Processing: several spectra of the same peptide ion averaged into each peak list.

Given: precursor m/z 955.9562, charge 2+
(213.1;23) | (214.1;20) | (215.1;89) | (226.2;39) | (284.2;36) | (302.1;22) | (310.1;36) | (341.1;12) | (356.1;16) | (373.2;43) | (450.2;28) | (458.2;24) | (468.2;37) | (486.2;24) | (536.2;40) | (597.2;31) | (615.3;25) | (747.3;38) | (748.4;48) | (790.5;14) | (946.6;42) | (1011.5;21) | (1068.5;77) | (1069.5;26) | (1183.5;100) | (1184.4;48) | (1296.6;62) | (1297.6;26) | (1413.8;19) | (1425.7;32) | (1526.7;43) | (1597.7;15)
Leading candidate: ELAATEIDGYC(cam)EGELIK
ID confidence: 99%
Mods: carbamidomethylation on C11; Molecular formula: C82H131N19O31S; Calculated mass: 1909.8979 Da; Intensity explained: 67%; Backbone bonds with an ion: 8 of 16
Ion assignments:
mz,ion
215.1,a2
373.2,y3
458.2,a5
468.2,b5-H2O
486.2,b5
597.2,b6-H2O
615.3,b6
790.5,y14-H2O^2
946.6,parent-H2O^2
1011.5,y8
1068.5,y9
1069.5,y9 isotope
1183.5,y10
1184.4,y10 isotope
1296.6,y11
1297.6,y11 isotope
1425.7,y12
1526.7,y13
1597.7,y14

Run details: Sample source (organism): Zea mays. Fragmentation used: HCD. The fragment scans are low resolution (about ±0.5 m/z).